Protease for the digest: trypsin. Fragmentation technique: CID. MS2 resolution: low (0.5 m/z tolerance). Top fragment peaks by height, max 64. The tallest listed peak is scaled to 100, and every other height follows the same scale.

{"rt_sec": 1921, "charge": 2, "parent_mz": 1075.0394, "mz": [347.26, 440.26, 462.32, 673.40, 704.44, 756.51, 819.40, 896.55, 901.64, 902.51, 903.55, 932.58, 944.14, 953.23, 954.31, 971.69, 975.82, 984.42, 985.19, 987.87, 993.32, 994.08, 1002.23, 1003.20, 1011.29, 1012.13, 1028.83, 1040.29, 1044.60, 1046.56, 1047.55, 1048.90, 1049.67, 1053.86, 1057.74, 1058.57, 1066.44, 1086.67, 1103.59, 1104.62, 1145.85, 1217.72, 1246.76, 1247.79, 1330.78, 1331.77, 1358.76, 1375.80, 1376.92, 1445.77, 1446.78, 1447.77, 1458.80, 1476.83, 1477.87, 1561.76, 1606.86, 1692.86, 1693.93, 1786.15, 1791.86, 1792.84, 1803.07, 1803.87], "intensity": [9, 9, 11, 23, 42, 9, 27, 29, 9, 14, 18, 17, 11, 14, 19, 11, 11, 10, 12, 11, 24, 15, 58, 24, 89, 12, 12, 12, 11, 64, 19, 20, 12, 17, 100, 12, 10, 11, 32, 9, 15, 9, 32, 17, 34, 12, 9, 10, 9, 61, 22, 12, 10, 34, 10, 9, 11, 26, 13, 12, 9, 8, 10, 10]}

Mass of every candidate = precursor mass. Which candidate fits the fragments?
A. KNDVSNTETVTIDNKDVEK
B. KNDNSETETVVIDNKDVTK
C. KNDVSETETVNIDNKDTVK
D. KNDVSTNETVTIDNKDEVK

C, peptide KNDVSETETVNIDNKDTVK.

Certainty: 99%
Fragment annotation:
- y3, 347.26
- b4-NH3, 440.26
- y4, 462.32
- b6, 673.40
- y6, 704.44
- b7-H2O, 756.51
- y7, 819.40
- y16 2+, 896.55
- b8, 903.55
- y8, 932.58
- y17 2+, 954.31
- b18 2+ or y18-H2O 2+, 1002.23
- y18 2+, 1011.29
- y9, 1046.56
- y9 13C, 1047.55
- precursor-H2O 2+, 1066.44
- b10, 1103.59
- b10 13C, 1104.62
- b11, 1217.72
- y11, 1246.76
- y11 13C, 1247.79
- b12, 1330.78
- b12 13C, 1331.77
- y12-NH3, 1358.76
- y12, 1375.80
- y12 13C, 1376.92
- b13, 1445.77
- b13 13C, 1446.78
- y13-H2O, 1458.80
- y13, 1476.83
- y13 13C, 1477.87
- y15, 1692.86
- y15 13C, 1693.93
- y16, 1791.86
- y16 13C, 1792.84